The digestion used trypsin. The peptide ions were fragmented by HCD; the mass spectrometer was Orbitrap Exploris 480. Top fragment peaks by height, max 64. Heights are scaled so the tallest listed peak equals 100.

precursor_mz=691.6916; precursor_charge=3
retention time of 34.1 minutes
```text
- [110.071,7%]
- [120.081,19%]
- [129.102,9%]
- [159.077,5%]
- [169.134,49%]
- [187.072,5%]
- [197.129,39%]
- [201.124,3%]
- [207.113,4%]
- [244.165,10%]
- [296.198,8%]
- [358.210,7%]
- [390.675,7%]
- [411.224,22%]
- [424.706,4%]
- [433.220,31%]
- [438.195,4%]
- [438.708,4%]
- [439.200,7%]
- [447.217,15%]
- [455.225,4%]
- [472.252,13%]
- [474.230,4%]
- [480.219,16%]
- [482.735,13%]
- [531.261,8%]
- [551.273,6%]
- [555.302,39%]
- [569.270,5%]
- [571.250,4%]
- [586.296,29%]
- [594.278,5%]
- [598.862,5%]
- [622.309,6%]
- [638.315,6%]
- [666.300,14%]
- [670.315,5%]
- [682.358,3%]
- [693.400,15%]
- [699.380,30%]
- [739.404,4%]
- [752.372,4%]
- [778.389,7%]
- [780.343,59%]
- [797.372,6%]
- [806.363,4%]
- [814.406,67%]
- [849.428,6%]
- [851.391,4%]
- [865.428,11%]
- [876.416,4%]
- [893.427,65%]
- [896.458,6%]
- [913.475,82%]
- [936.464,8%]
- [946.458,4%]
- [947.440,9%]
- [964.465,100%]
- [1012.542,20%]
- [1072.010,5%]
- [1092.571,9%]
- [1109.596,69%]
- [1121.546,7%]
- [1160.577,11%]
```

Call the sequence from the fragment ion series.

Taking the precursor at m/z 691.6916 with its charge of 3+, we get a neutral mass of 2072.053 Da.

y ladder as read from the C-terminus, with water plus a proton (19.018) as the base:
y2 244.165: +225.147 = maybe K + P; order not shown
y3 358.210: +114.045 = N
y4 472.252: +114.042 = N
y5 586.296: +114.044 = N
y6 699.380: +113.084 = L/I
y7 814.406: +115.026 = D
y8 913.475: +99.069 = V
y9 1012.542: +99.067 = V
y10 1109.596: +97.054 = P
Subtracting the last y ion from MH+: 963.46 = a gap (residues unknown)

Reading the b ions from the N-terminus, with a proton (1.007) as the start:
b? 187.072: +186.065 = maybe W, or A + D, or E + G; order not shown
b? 480.219: +293.147 = maybe H + R; order not shown
b? 666.300: +186.081 = W
b? 780.343: +114.043 = N
b? 893.427: +113.084 = L/I
b? 964.465: +71.038 = A
b? 1160.577: +196.112 = maybe P + V; order not shown

Partial sequence: <gap 186.065><gap 293.147>WNLAPVVDLNNN<gap 225.147>. Read L as L or I.

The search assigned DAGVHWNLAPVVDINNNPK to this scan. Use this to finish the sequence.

186.065 Da is DA, whose residues add up to 186.064.
293.147 Da is GVH, whose residues add up to 293.149.
225.147 Da is PK, whose residues add up to 225.148.
Total: 2072.044 Da calculated, 2072.053 Da from the precursor.

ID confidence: 99%
What each peak is: 110.071 -> imm H | 129.102 -> y1-H2O | 159.077 -> a2 | 169.134 -> internal PV-CO | 187.072 -> b2 | 197.129 -> internal PV | 244.165 -> y2 | 296.198 -> internal PVV | 358.210 -> y3 | 390.675 -> b7++ | 411.224 -> internal PVVD | 438.708 -> b8-NH3++ | 447.217 -> b8++ | 455.225 -> y4-NH3 | 472.252 -> y4 | 480.219 -> b5 | 482.735 -> b9++ | 531.261 -> b10++ | 551.273 -> internal HWNL | 555.302 -> y10++ | 569.270 -> y5-NH3 | 586.296 -> y5 | 666.300 -> b6 | 682.358 -> y6-NH3 | 699.380 -> y6 | 780.343 -> b7 | 814.406 -> y7 | 849.428 -> b16-H2O++ | 865.428 -> a8 | 893.427 -> b8 | 913.475 -> y8 | 936.464 -> a9 | 946.458 -> b9-H2O | 947.440 -> b9-NH3 | 964.465 -> b9 | 1012.542 -> y9 | 1092.571 -> y10-NH3 | 1109.596 -> y10 | 1160.577 -> b11